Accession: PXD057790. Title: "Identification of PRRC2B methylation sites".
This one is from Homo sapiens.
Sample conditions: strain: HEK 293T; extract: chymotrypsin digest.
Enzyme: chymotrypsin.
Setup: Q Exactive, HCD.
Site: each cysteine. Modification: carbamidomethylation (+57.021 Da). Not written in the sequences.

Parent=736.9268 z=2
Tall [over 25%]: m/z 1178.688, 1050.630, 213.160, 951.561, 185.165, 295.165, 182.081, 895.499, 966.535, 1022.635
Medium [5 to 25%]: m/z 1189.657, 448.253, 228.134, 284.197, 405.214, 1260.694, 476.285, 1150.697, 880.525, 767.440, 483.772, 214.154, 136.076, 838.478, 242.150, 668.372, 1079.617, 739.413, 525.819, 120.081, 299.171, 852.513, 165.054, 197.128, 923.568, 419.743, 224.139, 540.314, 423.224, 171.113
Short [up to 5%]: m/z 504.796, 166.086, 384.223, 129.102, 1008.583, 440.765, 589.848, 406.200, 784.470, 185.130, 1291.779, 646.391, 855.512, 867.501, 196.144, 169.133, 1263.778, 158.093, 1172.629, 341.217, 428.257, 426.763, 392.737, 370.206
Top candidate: VLAPTRELAVQIY
Reliability: 0.99
PTMs: none; Formula: C68H113N17O19; Matched intensity: 76%; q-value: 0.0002; Measured neutral mass: 1471.839 Da; Residues the ladder does not order: V1-L2, P4-E7
Interpreted peaks: {"y1": 182.08, "y2": 295.17, "y3": 423.22, "y10": 1189.66, "y11": 1260.69, "b2": 213.16, "b3": 284.20, "b7": 767.44, "b7++": 384.22, "b8": 880.53, "b8++": 440.77, "b9": 951.56, "b9++": 476.29, "b10": 1050.63, "b10++": 525.82, "b11": 1178.69, "b11++": 589.85, "b12": 1291.78, "b12++": 646.39, "y3-H2O": 405.21, "y3-NH3": 406.20, "y10-NH3": 1172.63, "a2": 185.17, "a9": 923.57, "a10": 1022.64, "a11": 1150.70, "a12": 1263.78, "internal-AV": 171.11, "internal-LA": 185.13, "internal-QI-CO": 214.15, "internal-VQ": 228.13, "internal-QI": 242.15, "internal-AVQ": 299.17, "internal-VQI": 341.22, "internal-PTRELA": 668.37, "immonium Y": 136.08}